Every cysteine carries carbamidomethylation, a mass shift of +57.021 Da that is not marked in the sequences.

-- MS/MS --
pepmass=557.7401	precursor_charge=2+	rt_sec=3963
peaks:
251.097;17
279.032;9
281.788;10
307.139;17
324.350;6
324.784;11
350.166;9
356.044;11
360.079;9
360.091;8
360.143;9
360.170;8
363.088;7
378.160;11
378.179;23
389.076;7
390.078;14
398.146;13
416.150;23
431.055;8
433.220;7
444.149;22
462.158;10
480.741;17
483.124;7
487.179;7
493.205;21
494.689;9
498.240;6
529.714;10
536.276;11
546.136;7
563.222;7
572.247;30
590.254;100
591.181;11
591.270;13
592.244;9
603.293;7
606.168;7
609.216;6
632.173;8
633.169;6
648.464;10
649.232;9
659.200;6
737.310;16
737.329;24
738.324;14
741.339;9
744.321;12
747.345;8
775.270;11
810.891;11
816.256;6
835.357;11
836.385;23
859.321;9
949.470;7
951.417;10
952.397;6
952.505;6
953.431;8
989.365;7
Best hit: YDVFPDACK - 99%
Molecular formula: C50H71N11O16S
Monoisotopic mass: 1113.4801 Da
Error: -13.0 ppm
Matched intensity: 42%
Neutral mass: 1113.466 Da
Residues whose order the peaks leave open: C8-K9
Identified fragments:
y2 307.139
y3 378.179
y4 493.205
y5 590.254
y6 737.329
y7 836.385
y8 951.417
b3 378.160
b6 737.310
y3-H2O 360.170
y5-H2O 572.247
a2 251.097
a3 350.166
internal PDAC 444.149

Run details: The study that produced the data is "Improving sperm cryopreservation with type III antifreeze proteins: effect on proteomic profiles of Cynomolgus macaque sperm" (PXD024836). Conditions of this sample: organism: Macaca fascicularis; material: sperm. Digestion was done with trypsin. Spectra from timsTOF Pro.